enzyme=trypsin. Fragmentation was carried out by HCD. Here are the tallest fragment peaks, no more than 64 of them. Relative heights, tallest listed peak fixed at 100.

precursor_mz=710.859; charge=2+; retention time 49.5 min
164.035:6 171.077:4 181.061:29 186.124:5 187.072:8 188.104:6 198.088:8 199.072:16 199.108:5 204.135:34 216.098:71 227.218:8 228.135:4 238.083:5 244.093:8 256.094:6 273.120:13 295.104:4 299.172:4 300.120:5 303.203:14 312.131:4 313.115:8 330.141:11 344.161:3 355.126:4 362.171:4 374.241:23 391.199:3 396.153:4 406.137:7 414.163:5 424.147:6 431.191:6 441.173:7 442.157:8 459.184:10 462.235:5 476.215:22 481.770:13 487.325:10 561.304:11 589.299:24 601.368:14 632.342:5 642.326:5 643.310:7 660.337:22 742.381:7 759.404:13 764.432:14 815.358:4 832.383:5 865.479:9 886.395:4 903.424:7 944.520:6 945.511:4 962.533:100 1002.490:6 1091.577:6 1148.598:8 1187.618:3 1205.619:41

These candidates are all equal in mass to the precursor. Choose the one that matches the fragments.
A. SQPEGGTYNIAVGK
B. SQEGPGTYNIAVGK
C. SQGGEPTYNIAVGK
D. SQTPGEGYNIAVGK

Final answer: C, SQGGEPTYNIAVGK.

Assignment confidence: 0.99
Assignments: 186.12 [y2-H2O] | 187.07 [internal-GE] | 188.10 [a2] | 198.09 [b2-H2O] | 199.07 [b2-NH3] | 199.11 [internal-PT] | 204.14 [y2] | 216.10 [b2] | 228.14 [internal-NI] | 244.09 [internal-GGE] | 256.09 [b3-NH3] | 273.12 [b3] | 299.17 [internal-NIA] | 303.20 [y3] | 312.13 [b4-H2O] | 313.12 [b4-NH3] | 330.14 [b4] | 344.16 [internal-PTY-H2O] | 362.17 [internal-PTY] | 374.24 [y4] | 391.20 [internal-YNI] | 431.19 [a5] | 441.17 [b5-H2O] | 442.16 [b5-NH3] | 459.18 [b5] | 462.24 [internal-YNIA] | 476.22 [internal-PTYN] | 481.77 [y9++] | 487.33 [y5] | 589.30 [internal-PTYNI] | 601.37 [y6] | 660.34 [internal-PTYNIA] | 764.43 [y7] | 865.48 [y8] | 944.52 [y9-H2O] | 945.51 [y9-NH3] | 962.53 [y9] | 1091.58 [y10] | 1148.60 [y11] | 1187.62 [y12-H2O] | 1205.62 [y12]